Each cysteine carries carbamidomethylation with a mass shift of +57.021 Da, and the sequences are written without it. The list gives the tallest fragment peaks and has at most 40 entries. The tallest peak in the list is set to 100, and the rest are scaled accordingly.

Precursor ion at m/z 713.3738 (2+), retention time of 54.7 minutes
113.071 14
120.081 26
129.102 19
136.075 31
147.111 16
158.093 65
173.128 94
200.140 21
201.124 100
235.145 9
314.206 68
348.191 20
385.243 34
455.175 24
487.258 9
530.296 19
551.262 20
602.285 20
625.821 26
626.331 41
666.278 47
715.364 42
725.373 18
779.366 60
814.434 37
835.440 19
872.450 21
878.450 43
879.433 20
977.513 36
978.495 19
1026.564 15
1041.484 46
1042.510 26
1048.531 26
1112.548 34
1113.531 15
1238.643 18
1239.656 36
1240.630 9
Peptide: SILAYVLDQTM(+15.99)R
Assignment confidence: almost certain
Formula: C62H104N16O20S
Calculated monoisotopic mass: 1424.7334 Da
Mass error: -0.2 ppm
Backbone bonds with an ion: 7 of 11
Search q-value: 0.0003
Protein match: Valine--tRNA ligase (valS, Q05873)
Protein's organism: Bacillus subtilis
Measured neutral mass: 1424.733 Da
Peak annotations: 551.262 -> y(4), 666.278 -> y(5), 779.366 -> y(6), 878.450 -> y(7), 1041.484 -> y(8), 1112.548 -> y(9), 201.124 -> b(2), 314.206 -> b(3), 385.243 -> b(4), 158.093 -> y(1)-NH3, 487.258 -> y(4)-CH4SO, 602.285 -> y(5)-CH4SO, 814.434 -> y(7)-CH4SO, 1048.531 -> y(9)-CH4SO, 530.296 -> b(5)-H2O, 173.128 -> a(2), 348.191 -> internal-LAY, 136.075 -> Y immonium

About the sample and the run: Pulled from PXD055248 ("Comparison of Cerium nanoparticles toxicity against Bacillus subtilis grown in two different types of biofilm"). Source organism: Bacillus subtilis. Conditions of this sample: strain: NCIB3610. Enzymatic digestion was performed using trypsin. The measurements were made on Q Exactive.